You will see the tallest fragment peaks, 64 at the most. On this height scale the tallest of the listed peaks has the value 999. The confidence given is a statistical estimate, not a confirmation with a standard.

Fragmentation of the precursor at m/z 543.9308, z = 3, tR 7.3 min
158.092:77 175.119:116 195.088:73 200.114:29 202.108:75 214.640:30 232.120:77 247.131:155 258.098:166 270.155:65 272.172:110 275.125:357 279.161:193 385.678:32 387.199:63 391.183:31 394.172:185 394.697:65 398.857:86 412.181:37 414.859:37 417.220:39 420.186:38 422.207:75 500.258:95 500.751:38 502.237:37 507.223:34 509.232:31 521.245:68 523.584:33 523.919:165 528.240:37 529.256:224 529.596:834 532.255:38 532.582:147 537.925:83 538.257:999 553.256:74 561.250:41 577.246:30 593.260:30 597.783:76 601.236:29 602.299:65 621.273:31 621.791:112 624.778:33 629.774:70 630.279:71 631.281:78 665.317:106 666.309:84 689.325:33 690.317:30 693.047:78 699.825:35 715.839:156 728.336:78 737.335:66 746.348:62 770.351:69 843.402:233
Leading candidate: (+43.01)-RTSNERPGSGQGQGR - secure
Modified residues: carbamylation on the N-terminus
Elemental formula: C61H104N28O25
Theoretical neutral mass: 1628.7727 Da
Precursor error: -1.3 ppm
Cleavages seen: 11 of 14
From protein: Smad nuclear-interacting protein 1 (SNIP1, Q8TAD8)
Location: 151-165
Taxon: Homo sapiens
Precursor neutral mass: 1628.771 Da
Order not shown by the fragments: S3-N4, G10-Q11, G12-Q13
Peaks accounted for:
158.092 77 y1-NH3
175.119 116 y1
195.088 73 n/a
200.114 29 b1
202.108 75 n/a
214.640 30 n/a
232.120 77 n/a
247.131 155 n/a
258.098 166 n/a
270.155 65 n/a
272.172 110 n/a
275.125 357 n/a
279.161 193 n/a
385.678 32 b6-NH3++
387.199 63 n/a
391.183 31 n/a
394.172 185 n/a
394.697 65 n/a
398.857 86 n/a
412.181 37 n/a
414.859 37 n/a
417.220 39 y4
420.186 38 n/a
422.207 75 y9++
500.258 95 y10++
500.751 38 n/a
502.237 37 b4
507.223 34 n/a
509.232 31 n/a
521.245 68 n/a
523.584 33 n/a
523.919 165 n/a
528.240 37 n/a
529.256 224 n/a
529.596 834 n/a
532.255 38 n/a
532.582 147 n/a
537.925 83 precursor-H2O+++
538.257 999 precursor-NH3+++
553.256 74 n/a
561.250 41 n/a
577.246 30 n/a
593.260 30 n/a
597.783 76 n/a
601.236 29 n/a
602.299 65 y6
621.273 31 n/a
621.791 112 n/a
624.778 33 n/a
629.774 70 n/a
630.279 71 n/a
631.281 78 b5
665.317 106 y13++
666.309 84 n/a
689.325 33 y7
690.317 30 n/a
693.047 78 n/a
699.825 35 b13++
715.839 156 y14++
728.336 78 b14++
737.335 66 n/a
746.348 62 y8
770.351 69 b6-NH3
843.402 233 y9

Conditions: Sample from Homo sapiens. Protein cleavage by trypsin. Fragmentation | HCD.